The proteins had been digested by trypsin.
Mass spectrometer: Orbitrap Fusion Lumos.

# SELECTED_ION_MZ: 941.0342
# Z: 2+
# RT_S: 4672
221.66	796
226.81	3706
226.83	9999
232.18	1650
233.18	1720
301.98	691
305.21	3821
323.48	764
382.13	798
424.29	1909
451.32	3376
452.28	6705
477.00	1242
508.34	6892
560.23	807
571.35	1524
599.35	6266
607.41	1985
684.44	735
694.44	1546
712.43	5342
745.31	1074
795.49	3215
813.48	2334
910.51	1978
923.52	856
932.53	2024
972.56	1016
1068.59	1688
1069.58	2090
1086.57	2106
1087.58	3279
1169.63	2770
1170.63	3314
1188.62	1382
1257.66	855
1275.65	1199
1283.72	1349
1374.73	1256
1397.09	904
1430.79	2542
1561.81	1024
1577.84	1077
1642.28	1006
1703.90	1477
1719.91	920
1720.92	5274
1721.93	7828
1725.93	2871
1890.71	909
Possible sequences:
1. (+304.21)-FFITGTDTSVGK(+304.21) (99%)
Modified residues: a TMTpro tag on the N-terminus and a TMTpro tag on K12; Formula: C74[13C]14H139N15[15N]4O25; Precursor mass error: -0.1 ppm; Bond coverage: 10 of 11; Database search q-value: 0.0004; Neutral mass: 1880.054 Da; Stretches of unproven order: G5-T6
Fragment assignments: 508.34 is y_2, 452.28 is b_1, 599.35 is b_2, 712.43 is b_3, 305.21 is tag ion, 451.32 is y_1, 1170.63 is y_9 13C, 795.49 is y_5, 1169.63 is y_9, 813.48 is b_4, 1086.57 is b_7, 1069.58 is y_8 13C, 932.53 is p-NH3 2+, 607.41 is y_3, 910.51 is y_6, 424.29 is a_1, 1068.59 is y_8, 694.44 is y_4, 571.35 is a_2, 684.44 is a_3